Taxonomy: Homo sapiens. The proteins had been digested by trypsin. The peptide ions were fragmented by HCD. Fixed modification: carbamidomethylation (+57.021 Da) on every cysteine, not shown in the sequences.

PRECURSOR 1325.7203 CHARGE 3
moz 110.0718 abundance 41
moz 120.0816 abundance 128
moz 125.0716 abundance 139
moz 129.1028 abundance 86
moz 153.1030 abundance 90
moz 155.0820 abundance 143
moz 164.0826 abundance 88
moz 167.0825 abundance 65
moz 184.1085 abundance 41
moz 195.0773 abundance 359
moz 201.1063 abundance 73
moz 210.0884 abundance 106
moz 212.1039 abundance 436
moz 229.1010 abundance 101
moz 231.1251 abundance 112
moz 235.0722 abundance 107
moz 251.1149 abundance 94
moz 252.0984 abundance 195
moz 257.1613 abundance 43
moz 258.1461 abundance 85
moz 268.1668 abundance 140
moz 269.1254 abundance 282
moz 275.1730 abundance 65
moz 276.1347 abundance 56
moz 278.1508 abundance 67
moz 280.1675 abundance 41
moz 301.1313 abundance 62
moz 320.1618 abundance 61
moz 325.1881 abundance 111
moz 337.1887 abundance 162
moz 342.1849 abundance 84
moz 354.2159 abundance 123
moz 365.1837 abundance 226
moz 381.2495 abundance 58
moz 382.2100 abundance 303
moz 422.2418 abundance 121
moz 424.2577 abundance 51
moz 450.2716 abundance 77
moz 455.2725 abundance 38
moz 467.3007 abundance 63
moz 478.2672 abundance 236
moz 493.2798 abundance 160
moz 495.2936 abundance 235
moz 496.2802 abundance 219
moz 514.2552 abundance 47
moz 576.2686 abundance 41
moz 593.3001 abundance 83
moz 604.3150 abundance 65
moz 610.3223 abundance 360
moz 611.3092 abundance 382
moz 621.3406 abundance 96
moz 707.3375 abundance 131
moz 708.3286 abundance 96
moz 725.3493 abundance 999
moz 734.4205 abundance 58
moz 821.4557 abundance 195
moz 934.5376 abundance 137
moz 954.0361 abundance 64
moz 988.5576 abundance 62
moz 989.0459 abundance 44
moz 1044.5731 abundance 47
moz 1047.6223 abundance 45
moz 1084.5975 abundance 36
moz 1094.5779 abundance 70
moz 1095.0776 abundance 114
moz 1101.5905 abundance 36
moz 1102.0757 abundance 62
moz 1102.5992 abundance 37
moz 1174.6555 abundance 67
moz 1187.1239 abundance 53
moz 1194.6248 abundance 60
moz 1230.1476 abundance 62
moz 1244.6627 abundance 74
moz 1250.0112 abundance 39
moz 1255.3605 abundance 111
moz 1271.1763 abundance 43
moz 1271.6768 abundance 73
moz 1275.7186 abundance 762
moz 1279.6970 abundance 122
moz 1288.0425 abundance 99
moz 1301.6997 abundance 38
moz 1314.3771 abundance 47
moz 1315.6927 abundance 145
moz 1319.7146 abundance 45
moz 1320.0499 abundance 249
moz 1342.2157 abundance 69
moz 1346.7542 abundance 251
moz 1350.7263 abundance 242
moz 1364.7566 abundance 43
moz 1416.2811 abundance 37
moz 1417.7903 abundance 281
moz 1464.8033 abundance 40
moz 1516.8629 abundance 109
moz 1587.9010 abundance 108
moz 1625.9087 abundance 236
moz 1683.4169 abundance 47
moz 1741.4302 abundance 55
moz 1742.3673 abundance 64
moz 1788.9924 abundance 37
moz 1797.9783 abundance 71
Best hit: NPGLLDDPNLVVKINGKHYNWAVAAPMILSLQAFQK, confident
Mods: none
Chemical formula: C183H288N48O49S
Cleavages seen: 24 of 35
Taxon: Homo sapiens
Fragment matches: 725.3493 -> b7, 1275.7186 -> y11, 212.1039 -> b2, 611.3092 -> internal PGLLDD, 610.3223 -> b6, 195.0773 -> b2-17, 382.2100 -> b4, 269.1254 -> b3, 1417.7903 -> y13, 1346.7542 -> y12, 1320.0499 -> p-17(3+), 1350.7263 -> b25(2+), 1625.9087 -> y29(2+), 478.2672 -> b5-17, 495.2936 -> b5, 365.1837 -> b4-17, 496.2802 -> internal PGLLD, 821.4557 -> y7, 252.0984 -> b3-17, 493.2798 -> y4, 155.0820 -> internal PG, 268.1668 -> internal PGL, 934.5376 -> y8, 707.3375 -> b7-18, 120.0816 -> Imm-F, 354.2159 -> a4, 1279.6970 -> b23(2+), 422.2418 -> y3, 1095.0776 -> y19(2+) iso1, 325.1881 -> internal PNL, 1255.3605 -> y34(3+), 1516.8629 -> y14, 1587.9010 -> y15, 229.1010 -> internal PM, 708.3286 -> b7-17, 621.3406 -> y5, 251.1149 -> b3-18, 129.1028 -> y1-18, 258.1461 -> y2-17, 342.1849 -> internal PMI, 593.3001 -> b6-17, 201.1063 -> internal PM-28, 1271.6768 -> b23-17(2+) iso1, 1094.5779 -> y19(2+), 1342.2157 -> b25-17(2+), 604.3150 -> y5-17, 275.1730 -> y2, 954.0361 -> b18-18(2+), 467.3007 -> a5, 1230.1476 -> b22(2+), 301.1313 -> internal HY, 1194.6248 -> b21(2+), 381.2495 -> internal PGLL, 734.4205 -> y6, 276.1347 -> internal FQ, 1187.1239 -> y21(2+), 424.2577 -> internal PNLV, 1683.4169 -> y30(2+), 1044.5731 -> b19(2+), 1319.7146 -> p-18(3+), 1047.6223 -> y9, 1364.7566 -> y24(2+), 257.1613 -> y2-18, 1271.1763 -> b23-17(2+), 110.0718 -> Imm-H, 184.1085 -> a2, 455.2725 -> internal PMIL, 1101.5905 -> b20(2+)